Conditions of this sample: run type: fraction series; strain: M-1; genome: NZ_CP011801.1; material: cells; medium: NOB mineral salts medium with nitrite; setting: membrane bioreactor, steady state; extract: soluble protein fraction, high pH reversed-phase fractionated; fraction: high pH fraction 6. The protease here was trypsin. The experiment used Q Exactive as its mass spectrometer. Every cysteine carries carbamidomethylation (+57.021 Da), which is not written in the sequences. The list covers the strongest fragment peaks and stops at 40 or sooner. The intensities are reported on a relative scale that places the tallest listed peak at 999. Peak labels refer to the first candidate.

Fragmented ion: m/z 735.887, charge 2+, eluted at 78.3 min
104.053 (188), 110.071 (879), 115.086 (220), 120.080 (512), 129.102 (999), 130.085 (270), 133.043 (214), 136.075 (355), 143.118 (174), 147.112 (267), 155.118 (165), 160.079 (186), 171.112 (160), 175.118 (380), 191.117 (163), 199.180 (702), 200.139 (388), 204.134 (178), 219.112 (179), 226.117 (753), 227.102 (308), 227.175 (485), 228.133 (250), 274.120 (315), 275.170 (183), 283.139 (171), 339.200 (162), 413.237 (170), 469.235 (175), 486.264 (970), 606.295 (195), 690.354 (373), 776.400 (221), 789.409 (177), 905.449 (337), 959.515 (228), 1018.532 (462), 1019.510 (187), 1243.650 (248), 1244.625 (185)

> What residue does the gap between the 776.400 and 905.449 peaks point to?
For a gap of 129.049, the match is glutamate (E), with residue mass 129.043.

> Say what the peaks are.
| m/z | ion |
|---|---|
| 175.118 | y_1 +R |
| 606.295 | y_5 |
| 776.400 | y_7 +AV |
| 905.449 | y_8 +E |
| 1018.532 | y_9 +I |
| 1243.650 | y_11 +PQ |
| 228.133 | b_2 +NL |
| 200.139 | a_2 |
| 339.200 | int(LPQ) |
| 104.053 | Imm-M |

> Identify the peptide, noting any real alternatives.
NLPQIEAVMNSVR
Match confidence: firm
Runners-up: n/a
Apparently also in the isolation window: LLADVGLVGFPNAGK, charge 2, m/z 735.92; its peaks: y_1 147.112, y_2 204.134, b_2 227.175, y_3 275.170, b_4 413.237, y_5 486.264, y_7 690.354